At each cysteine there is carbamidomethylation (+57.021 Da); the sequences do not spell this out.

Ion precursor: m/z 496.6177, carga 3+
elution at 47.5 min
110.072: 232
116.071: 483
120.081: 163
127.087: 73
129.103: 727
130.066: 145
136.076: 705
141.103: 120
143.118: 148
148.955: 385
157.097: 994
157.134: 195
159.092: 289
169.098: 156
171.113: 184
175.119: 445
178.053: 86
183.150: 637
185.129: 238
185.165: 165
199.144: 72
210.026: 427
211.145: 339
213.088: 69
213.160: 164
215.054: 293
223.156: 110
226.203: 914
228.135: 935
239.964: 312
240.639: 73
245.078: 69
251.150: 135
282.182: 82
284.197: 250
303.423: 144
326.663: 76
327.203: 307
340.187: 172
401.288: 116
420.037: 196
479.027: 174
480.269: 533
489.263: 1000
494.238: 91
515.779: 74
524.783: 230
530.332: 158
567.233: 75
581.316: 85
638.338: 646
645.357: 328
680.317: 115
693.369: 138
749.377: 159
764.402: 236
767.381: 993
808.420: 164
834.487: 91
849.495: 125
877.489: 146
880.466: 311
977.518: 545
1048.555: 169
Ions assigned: y9^2+ 489.263, b1 157.097, y7 767.381, b2 228.135, a1 129.103, y6 638.338, int(PI-CO) 183.150, y9 977.518, y4 480.269, y1 175.119, int(PI) 211.145, y8 880.466, b3 327.203, int(AVI) 284.197, int(IA) 185.129, immonium H 110.072, y10^2+ 524.783, int(IA-CO) 157.134, int(AV) 171.113, int(PIE) 340.187, y10 1048.555, int(VI-CO) 185.165, int(VI) 213.160, y7-H2O 749.377, int(AP) 169.098, int(AV-CO) 143.118, int(AP-CO) 141.103, y5 581.316, int(IAP) 282.182, y10-H2O^2+ 515.779, y4^2+ 240.639
Peptide: (+43.01)-LAVIAPIEGTPAHR, 85%
Formula: C66H110N20O19
Mass error: +3.8 ppm
Intensity explained: 61%
Bonds covered: 11 of 13
Organism: Candidatus Nitrospira
Neutral mass: 1486.831 Da

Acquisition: Taxonomy: Candidatus Nitrospira inopinata. The proteins were cleaved with trypsin. Instrument = Q Exactive HF; fragmentation = HCD.